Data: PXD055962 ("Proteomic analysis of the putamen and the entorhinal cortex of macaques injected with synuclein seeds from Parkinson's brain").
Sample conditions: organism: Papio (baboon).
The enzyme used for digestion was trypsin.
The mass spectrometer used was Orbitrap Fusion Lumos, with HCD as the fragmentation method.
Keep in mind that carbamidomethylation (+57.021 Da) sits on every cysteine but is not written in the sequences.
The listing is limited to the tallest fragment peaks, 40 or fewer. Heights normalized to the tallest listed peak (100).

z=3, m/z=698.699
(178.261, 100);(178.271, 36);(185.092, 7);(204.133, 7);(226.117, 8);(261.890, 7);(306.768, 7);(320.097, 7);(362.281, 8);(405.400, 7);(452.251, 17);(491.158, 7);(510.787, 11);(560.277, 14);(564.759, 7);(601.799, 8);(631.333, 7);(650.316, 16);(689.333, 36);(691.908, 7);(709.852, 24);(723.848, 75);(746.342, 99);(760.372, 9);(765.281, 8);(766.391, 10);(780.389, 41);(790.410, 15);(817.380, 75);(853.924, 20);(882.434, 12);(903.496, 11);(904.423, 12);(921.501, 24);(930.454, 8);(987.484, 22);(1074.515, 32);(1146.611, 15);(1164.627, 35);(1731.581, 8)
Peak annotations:
560.277 y4
746.342 y6 +GE
817.380 y7 +A
930.454 y8 +I
987.484 y9 +G
1074.515 y10 +S
185.092 b2 +SP
921.501 b10
1164.627 b13 +VSG
790.410 b9-H2O
903.496 b10-H2O
1146.611 b13-H2O
452.251 internal-PPSGI
Leading candidate: SPPPSGIATLVSGIAGEEQQR
Confidence in the match: 90%
Modified residues: none
Theoretical neutral mass: 2093.0753 Da
Backbone bonds with an ion: 8 of 20
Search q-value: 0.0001
Protein: Dynactin subunit 1 (DCTN1, A0A8I5NN68)
Residues: 1205-1225
Observed mass: 2093.075 Da
Order taken from the database: S1-P2, P3-L10, G16-E17, E18-R21